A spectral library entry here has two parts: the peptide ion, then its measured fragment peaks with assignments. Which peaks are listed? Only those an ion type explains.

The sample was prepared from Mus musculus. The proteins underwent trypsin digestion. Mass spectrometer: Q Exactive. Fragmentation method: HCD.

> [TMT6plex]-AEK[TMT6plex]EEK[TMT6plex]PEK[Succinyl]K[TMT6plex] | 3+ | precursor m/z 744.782
230.171 (999) = tag ion
273.212 (49) = a(1)
301.208 (97) = b(1)
376.276 (338) = y(1)
402.254 (55) = a(2)
430.251 (151) = b(2)
523.301 (68) = b(5)++
594.374 (151) = y(5)++
601.700 (33) = y(8)+++
604.388 (179) = y(2)
658.896 (55) = y(6)++
659.398 (58) = y(6)++ isotope
701.930 (212) = b(6)++
787.512 (58) = b(3)
814.975 (55) = b(8)++
830.484 (293) = y(4)
916.554 (143) = b(4)
1045.597 (161) = b(5)
ID confidence: 0.90

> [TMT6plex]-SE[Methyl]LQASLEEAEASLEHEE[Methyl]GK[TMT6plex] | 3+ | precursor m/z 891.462
102.056 (126) = immonium E
110.072 (668) = immonium H
173.092 (72) = internal-EA-CO
173.129 (166) = internal-SL-CO
183.077 (131) = internal-EA-H2O
201.087 (241) = internal-EA
201.124 (126) = internal-SL
215.139 (66) = internal-LE-CO
230.171 (879) = tag ion
239.114 (82) = internal-EH-CO
241.082 (132) = internal-EE-H2O
243.134 (187) = internal-LE
249.099 (288) = internal-EH-H2O
259.093 (214) = internal-EE
267.109 (302) = internal-EH
289.208 (66) = a(1)
312.120 (111) = internal-EEA-H2O
317.203 (222) = b(1)
330.130 (136) = internal-EEA
330.166 (94) = internal-SLE
372.177 (75) = internal-LEE
376.276 (371) = y(1)
421.734 (474) = y(5)++
432.267 (101) = a(2)
433.298 (777) = y(2)
460.261 (464) = b(2)
545.351 (106) = a(3)
573.345 (468) = b(3)
576.356 (999) = y(3)
673.411 (73) = a(4)
687.389 (174) = y(4)-H2O
701.404 (602) = b(4)
705.399 (702) = y(4)
772.441 (456) = b(5)
841.462 (387) = b(6)-H2O
842.460 (745) = y(5)
859.473 (560) = b(6)
953.489 (104) = y(6)-H2O
971.499 (225) = y(6)
972.555 (207) = b(7)
1084.585 (109) = y(7)
1101.602 (203) = b(8)
1171.618 (114) = y(8)
1230.646 (143) = b(9)
1242.653 (84) = y(9)
1301.682 (102) = b(10)
1430.724 (66) = b(11)
ID confidence: 0.85